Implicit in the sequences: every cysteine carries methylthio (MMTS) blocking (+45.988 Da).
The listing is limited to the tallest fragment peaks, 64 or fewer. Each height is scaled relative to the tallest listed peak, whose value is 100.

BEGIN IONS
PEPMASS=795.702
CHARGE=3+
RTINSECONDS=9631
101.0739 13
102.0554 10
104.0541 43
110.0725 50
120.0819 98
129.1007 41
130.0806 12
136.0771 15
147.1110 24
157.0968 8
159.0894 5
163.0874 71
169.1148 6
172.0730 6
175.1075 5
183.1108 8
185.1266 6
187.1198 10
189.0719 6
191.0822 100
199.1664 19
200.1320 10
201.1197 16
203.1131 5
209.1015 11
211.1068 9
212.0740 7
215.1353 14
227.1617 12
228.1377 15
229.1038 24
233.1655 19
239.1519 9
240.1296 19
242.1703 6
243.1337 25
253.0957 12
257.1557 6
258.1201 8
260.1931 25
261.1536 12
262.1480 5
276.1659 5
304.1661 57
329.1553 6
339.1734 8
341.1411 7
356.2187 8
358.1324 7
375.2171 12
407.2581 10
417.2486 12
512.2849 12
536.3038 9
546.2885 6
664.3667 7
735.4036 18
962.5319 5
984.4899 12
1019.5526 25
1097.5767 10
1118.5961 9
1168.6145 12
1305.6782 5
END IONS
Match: NNEQGGGSGFMGMVGNLAQEFLK
P(correct): 0.90
Chemical formula: C101H157N29O34S2; Calculated monoisotopic mass: 2384.0889 Da; Protein match: Metacaspase 1 (LOC102582386, M1AV66); Taxon: Solanum tuberosum; Neutral mass: 2384.084 Da; Residues the ladder does not order: N1-E3, Q4-M13, N16-L17
Fragment ions: 102.0554 -> imm E, 104.0541 -> imm M, 120.0819 -> imm F, 129.1007 -> y1-H2O, 147.1110 -> y1, 260.1931 -> y2, 358.1324 -> b3, 407.2581 -> y3, 536.3038 -> y4, 664.3667 -> y5, 735.4036 -> y6, 962.5319 -> y8, 1019.5526 -> y9, 1118.5961 -> y10

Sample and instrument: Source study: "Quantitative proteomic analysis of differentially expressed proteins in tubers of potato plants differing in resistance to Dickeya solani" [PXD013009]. The sample was obtained from Solanum tuberosum. The study compares tuber proteomes of potato cultivars and diploid Solanum hybrid clones that are highly resistant or susceptible to the soft-rot bacterium Dickeya solani. Tubers were wounded and inoculated with bacteria, mock-inoculated with water, or left intact, and sampled 8 hours later for label-free proteomics. Experimental condition: material: tuber tissue. Protein digestion was performed with trypsin. Analysis was carried out on Q Exactive.